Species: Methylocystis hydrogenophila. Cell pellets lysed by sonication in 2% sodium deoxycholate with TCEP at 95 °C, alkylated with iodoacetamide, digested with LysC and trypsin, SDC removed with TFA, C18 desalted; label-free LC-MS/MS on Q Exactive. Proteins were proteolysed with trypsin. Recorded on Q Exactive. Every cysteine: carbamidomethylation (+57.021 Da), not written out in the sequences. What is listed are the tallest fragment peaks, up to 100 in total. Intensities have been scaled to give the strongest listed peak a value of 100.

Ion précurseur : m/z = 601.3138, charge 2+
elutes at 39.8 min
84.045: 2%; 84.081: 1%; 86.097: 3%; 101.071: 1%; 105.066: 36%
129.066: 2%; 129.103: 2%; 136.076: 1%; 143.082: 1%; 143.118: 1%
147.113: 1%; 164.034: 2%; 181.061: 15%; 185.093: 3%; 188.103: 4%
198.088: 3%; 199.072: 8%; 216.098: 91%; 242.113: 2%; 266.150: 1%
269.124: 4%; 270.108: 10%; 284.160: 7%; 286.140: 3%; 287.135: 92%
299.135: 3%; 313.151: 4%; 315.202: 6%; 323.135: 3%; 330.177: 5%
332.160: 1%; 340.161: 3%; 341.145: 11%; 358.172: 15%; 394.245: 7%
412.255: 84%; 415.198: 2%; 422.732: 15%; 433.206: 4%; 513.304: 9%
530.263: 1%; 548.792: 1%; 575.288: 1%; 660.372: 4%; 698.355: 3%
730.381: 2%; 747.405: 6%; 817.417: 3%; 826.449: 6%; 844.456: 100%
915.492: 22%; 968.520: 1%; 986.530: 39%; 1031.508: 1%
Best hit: SQAAPSFTPPAK - confident
Monoisotopic mass: 1200.6139 Da | Precursor error: -0.7 ppm | Explained intensity: 86% | Cleavages seen: 9 of 11 | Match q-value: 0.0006 | Measured neutral mass: 1200.613 Da | Residues whose order the peaks leave open: S1-Q2, P10-A11
Fragment annotation:
147.113,y(1)
315.202,y(3)
412.255,y(4)
513.304,y(5)
660.372,y(6)
747.405,y(7)
844.456,y(8)
422.732,y(8)++
915.492,y(9)
986.530,y(10)
216.098,b(2)
287.135,b(3)
358.172,b(4)
129.103,y(1)-H2O
394.245,y(4)-H2O
730.381,y(7)-NH3
826.449,y(8)-H2O
968.520,y(10)-H2O
548.792,y(11)-H2O++
198.088,b(2)-H2O
199.072,b(2)-NH3
269.124,b(3)-H2O
270.108,b(3)-NH3
340.161,b(4)-H2O
341.145,b(4)-NH3
188.103,a(2)
330.177,a(4)
143.082,internal AA
185.093,internal PS
266.150,internal PPA
332.160,internal PSF
433.206,internal PSFT
530.263,internal PSFTP
84.045,imm Q-NH3
84.081,imm K-NH3
101.071,imm Q